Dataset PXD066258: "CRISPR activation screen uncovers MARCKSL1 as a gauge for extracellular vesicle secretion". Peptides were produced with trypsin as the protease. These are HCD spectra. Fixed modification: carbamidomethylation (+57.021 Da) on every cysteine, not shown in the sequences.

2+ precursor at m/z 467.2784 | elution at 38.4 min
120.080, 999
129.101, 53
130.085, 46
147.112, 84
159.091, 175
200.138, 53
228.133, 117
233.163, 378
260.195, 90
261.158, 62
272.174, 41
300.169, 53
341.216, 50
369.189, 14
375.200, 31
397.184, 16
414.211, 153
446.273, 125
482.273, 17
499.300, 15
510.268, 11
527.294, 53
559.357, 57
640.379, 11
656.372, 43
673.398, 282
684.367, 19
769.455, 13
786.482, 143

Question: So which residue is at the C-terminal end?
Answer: Lysine, K.

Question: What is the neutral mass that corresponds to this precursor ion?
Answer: Evaluating 2 × (m/z − 1.00728) gives 932.542 Da.

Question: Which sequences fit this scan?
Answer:
1) FLNLWLK - 99%

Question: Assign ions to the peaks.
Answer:
- y1, 147.112
- y2, 260.195
- y3, 446.273
- y4, 559.357
- y5, 673.398
- y6, 786.482
- b2, 261.158
- b3, 375.200
- y1-H2O, 129.101
- y1-NH3, 130.085
- y5-NH3, 656.372
- y6-NH3, 769.455
- a2, 233.163
- LN-CO internal, 200.138
- LN internal, 228.133
- LW-CO internal, 272.174
- LW internal, 300.169
- LNL internal, 341.216
- NLW internal, 414.211
- LNLW internal, 527.294
- imm. F, 120.080
- imm. W, 159.091

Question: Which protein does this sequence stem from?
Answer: Mitotic checkpoint serine/threonine-protein kinase BUB1 beta (BUB1B, O60566), residues 121 to 127.

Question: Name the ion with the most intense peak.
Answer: The annotation at m/z 120.080 is imm. F, which stands for the immonium ion of phenylalanine.

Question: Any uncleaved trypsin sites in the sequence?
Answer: None.

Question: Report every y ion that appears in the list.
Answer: y1, y2, y3, y4, y5 and y6.